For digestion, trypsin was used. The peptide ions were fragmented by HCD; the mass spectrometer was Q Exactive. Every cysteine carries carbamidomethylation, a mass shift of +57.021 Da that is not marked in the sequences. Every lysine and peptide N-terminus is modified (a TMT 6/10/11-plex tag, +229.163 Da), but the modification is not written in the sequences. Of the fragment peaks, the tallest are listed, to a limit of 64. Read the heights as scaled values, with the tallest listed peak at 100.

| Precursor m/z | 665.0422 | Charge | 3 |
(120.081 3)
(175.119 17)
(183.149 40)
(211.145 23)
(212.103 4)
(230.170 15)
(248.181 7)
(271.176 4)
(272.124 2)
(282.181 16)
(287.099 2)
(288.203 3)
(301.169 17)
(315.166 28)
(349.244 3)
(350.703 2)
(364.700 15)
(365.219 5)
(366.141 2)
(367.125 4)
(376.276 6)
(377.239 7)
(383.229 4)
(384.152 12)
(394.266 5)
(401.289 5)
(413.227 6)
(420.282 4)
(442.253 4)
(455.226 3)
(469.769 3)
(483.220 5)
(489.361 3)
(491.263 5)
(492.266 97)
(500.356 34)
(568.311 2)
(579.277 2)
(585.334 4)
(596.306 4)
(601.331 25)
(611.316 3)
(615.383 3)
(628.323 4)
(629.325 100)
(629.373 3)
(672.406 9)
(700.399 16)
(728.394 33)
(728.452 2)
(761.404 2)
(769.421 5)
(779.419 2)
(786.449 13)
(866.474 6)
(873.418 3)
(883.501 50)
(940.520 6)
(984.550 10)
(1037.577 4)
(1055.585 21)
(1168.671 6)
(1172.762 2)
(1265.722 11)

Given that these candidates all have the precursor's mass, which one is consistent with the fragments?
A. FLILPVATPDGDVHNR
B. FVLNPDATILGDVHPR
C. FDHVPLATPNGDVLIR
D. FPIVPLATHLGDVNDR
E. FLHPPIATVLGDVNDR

(C)
The b and y ions that match come to 2 for A, 2 for B, 21 for C, 2 for D and 2 for E.

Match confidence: 99%
Explained peaks: 629.325 (b3); 492.266 (b2); 883.501 (y8); 183.149 (int. PL-CO); 500.356 (y4); 728.394 (b4); 315.166 (b3²⁺); 601.331 (a3); 211.145 (int. PL); 1055.585 (y10); 175.119 (y1); 700.399 (a4); 282.181 (int. PLA); 364.700 (b4²⁺); 230.170 (cleaved tag); 786.449 (y7); 384.152 (int. PNGD); 1265.722 (y12); 984.550 (y9); 672.406 (y6); 377.239 (b1); 413.227 (b5²⁺); 1168.671 (y11); 866.474 (y8-NH3); 769.421 (y7-NH3); 483.220 (int. PNGDV); 401.289 (y3); 1037.577 (y10-H2O); 212.103 (int. PN); 383.229 (int. PLAT); 596.306 (int. PNGDVL); 271.176 (y2-NH3); 442.253 (y8²⁺); 611.316 (b3-H2O); 349.244 (a1); 288.203 (y2); 615.383 (y5); 469.769 (b6²⁺); 120.081 (immonium F); 287.099 (int. NGD); 272.124 (int. GDV)